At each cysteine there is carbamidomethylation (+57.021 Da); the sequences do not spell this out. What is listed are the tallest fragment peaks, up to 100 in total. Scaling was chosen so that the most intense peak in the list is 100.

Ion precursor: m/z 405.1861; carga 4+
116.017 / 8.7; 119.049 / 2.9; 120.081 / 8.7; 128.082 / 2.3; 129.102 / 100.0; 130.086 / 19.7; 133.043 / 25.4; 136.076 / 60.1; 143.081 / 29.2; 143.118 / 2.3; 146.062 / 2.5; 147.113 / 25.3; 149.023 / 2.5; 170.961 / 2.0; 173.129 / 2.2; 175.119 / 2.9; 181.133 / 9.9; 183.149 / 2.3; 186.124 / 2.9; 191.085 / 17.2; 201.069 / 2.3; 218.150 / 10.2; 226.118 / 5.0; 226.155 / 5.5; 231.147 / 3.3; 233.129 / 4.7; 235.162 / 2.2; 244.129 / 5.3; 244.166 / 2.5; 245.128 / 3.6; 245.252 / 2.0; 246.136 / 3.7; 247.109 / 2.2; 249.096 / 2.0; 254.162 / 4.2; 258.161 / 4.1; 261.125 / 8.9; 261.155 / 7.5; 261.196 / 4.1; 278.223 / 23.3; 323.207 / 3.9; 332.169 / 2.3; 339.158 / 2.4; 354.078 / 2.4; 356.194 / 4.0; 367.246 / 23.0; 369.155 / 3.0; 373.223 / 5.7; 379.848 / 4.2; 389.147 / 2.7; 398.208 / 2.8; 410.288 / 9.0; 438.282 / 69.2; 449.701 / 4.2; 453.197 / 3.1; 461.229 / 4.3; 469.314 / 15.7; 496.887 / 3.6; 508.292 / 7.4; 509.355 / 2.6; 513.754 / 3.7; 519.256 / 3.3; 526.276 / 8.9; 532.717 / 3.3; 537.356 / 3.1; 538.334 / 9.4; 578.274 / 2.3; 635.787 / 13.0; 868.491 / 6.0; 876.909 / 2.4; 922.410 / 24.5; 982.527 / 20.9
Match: KFPYCDGSHGAHNK (very strong)
Modified residues: only the fixed ones
Matched intensity: 44%
Cleavages seen: 6 of 13
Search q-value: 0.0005
Protein match: Iron-binding zinc finger CDGSH type domain-containing protein (NEMVEDRAFT_v1g141604, A7T1B0)
Location: 85-98
Organism: Nematostella vectensis
Measured neutral mass: 1616.715 Da
Stretches of unproven order: K1-P3, Y4-C5, D6-S8, G10-H12
Marked peaks: 129.10 (y1-H2O) | 136.08 (imm Y) | 133.04 (imm C(cam)) | 147.11 (y1) | 922.41 (y9) | 130.09 (y1-NH3) | 526.28 (y5) | 120.08 (imm F) | 261.16 (y2) | 373.22 (b3) | 244.13 (y2-NH3) | 258.16 (b2-H2O) | 356.19 (b3-NH3) | 519.26 (b4-NH3) | 532.72 (y10-H2O^2) | 453.20 (b12^3) | 332.17 (y6^2)

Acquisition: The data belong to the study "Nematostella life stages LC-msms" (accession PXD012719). Organism of origin: Nematostella vectensis. Peptides were generated by digestion with trypsin. MS/MS acquired on Q Exactive. Fragments with a clear isotope pattern were recalculated as singly charged ions.